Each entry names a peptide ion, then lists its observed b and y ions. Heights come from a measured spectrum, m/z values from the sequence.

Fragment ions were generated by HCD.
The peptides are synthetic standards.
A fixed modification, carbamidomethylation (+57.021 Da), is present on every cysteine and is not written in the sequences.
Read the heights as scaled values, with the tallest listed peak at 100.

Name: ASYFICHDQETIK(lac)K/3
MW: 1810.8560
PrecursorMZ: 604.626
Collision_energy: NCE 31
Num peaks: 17
147.1128 80 y1
159.0764 77 b2
322.1397 17 b3
347.2289 100 y2
440.1945 5 b7 2+
460.3130 27 y3
469.2082 5 b4
497.7080 5 b8 2+
535.7775 37 y8 2+
561.3607 13 y4
561.7373 2 b9 2+
582.2922 17 b5
690.4033 10 y5
818.4618 28 y6
933.4888 39 y7
1070.5476 56 y8
1251.5099 14 b10

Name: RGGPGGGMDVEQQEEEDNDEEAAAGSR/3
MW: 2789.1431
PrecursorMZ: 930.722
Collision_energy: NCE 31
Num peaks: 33
175.1190 36 y1
214.1299 5 b2
241.6271 4 b6 2+
262.1510 17 y2
271.1513 13 b3
319.1725 82 y3
331.1668 2 y7 2+
390.2096 69 y4
393.1716 21 b9 2+
425.2256 9 b5
442.7058 6 b10 2+
461.2467 41 y5
507.2271 20 b11 2+
532.2838 26 y6
539.2685 9 b7
571.2564 27 b12 2+
635.2856 21 b13 2+
661.3264 21 y7
670.3090 28 b8
699.8069 9 b14 2+
785.3359 100 b9
790.3690 43 y8
884.4043 93 b10
905.3959 22 y9
1013.4469 95 b11
1019.4388 24 y10
1134.4658 35 y11
1141.5055 32 b12
1263.5084 22 y12
1392.5510 15 y13
1398.6067 21 b14
1521.5935 15 y14
1527.6493 2 b15

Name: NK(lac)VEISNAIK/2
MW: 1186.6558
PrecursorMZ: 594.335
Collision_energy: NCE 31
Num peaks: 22
147.1128 18 y1
260.1969 8 y2
315.1663 100 b2
323.2001 1 y6 2+
328.6843 1 b5 2+
331.2340 7 y3
372.2003 1 b6 2+
387.7214 1 y7 2+
414.2347 22 b3
445.2769 6 y4
464.7404 1 b8 2+
521.2824 1 b9 2+
532.3090 21 y5
537.3137 4 y9 2+
543.2773 7 b4
645.3930 15 y6
656.3614 2 b5
743.3934 1 b6
774.4356 58 y7
873.5040 78 y8
928.4734 2 b8
1073.6201 2 y9